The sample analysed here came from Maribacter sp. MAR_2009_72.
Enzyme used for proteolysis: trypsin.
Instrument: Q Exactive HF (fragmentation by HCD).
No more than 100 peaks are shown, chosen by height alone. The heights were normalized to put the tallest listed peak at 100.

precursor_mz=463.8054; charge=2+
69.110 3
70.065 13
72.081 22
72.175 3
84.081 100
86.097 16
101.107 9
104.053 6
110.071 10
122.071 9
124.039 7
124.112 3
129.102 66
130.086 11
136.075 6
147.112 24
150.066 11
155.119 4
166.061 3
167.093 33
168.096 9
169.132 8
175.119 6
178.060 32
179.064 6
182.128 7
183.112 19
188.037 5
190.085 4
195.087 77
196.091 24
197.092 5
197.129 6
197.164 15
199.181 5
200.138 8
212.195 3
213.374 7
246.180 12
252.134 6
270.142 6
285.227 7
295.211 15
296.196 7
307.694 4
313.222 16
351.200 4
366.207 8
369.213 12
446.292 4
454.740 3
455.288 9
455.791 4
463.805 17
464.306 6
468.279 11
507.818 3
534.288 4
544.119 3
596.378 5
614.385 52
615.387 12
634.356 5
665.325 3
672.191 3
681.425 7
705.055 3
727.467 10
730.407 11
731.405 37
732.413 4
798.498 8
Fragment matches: y1 +K 147.11; y2 +V 246.18; y4 +TV 446.29; y6 +PA 614.39; y6++ 307.69; y7 +I 727.47; y8 +A 798.50; b2 +KA 200.14; b3 +I 313.22; b7 681.43; y1-H2O 129.10; y1-NH3 130.09; y6-H2O 596.38; b2-H2O 182.13; b2-NH3 183.11; b3-H2O 295.21; b3-NH3 296.20; b4-NH3++ 197.13; a1 101.11; a3 285.23; p-NH3++ 455.29; p++ 463.81; internal PAT-H2O 252.13; internal PAT 270.14; internal PATV 369.21; internal PATVV 468.28; Imm-P 70.07; Imm-V 72.08; Imm-K-NH3 84.08; Imm-L/I 86.10; p-NH3++ iso1 455.79; p++ iso1 464.31; y6 iso1 615.39
Peptide matches:
1. KAIPATVVK (secure, 99%)
Calculated mass: 925.5961 Da
Precursor mass error: +0.2 ppm
Matched intensity: 57%
Backbone bonds with an ion: 6 of 8
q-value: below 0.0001
Stretches of unproven order: P4-A5, T6-V7